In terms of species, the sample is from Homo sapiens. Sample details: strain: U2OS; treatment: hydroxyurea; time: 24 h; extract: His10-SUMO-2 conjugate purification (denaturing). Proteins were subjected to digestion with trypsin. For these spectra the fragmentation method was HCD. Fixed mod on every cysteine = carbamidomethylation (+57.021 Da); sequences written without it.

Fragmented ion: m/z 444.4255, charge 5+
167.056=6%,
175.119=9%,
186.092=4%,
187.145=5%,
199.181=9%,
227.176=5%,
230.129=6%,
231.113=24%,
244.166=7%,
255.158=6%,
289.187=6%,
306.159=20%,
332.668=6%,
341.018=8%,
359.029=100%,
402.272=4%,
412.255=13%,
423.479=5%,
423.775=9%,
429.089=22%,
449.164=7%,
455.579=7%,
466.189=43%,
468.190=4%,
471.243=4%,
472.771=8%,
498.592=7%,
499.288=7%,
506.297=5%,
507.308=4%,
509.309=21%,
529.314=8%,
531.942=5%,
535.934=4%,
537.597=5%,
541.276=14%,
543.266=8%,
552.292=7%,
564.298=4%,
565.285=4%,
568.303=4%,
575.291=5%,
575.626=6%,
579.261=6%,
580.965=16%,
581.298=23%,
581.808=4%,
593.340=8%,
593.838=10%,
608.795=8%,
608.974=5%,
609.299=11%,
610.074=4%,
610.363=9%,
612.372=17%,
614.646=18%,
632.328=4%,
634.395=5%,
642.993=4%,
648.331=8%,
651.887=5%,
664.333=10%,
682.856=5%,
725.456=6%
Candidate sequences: {"QFTTLNRLDRHEQICMR": "good"}
Molecular formula: C92H152N32O28S2
Monoisotopic mass: 2217.0895 Da
Explained intensity: 24%
Bonds covered: 7 of 16
Protein match: Zinc finger and BTB domain-containing protein 38 (ZBTB38, Q8NAP3)
Residues: 379-395
Neutral mass: 2217.091 Da
Stretches of unproven order: Q1-F2, N6-I14
What each peak is: y(1) = 175.119, y(2) = 306.159, y(3) = 466.189, y(12)+++ = 543.266, y(13)+++ = 580.965, y(14)+++ = 614.646, y(15)+++ = 648.331, y(3)-NH3 = 449.164, b(11)-H2O++ = 682.856, y(13)+++ 13C = 581.298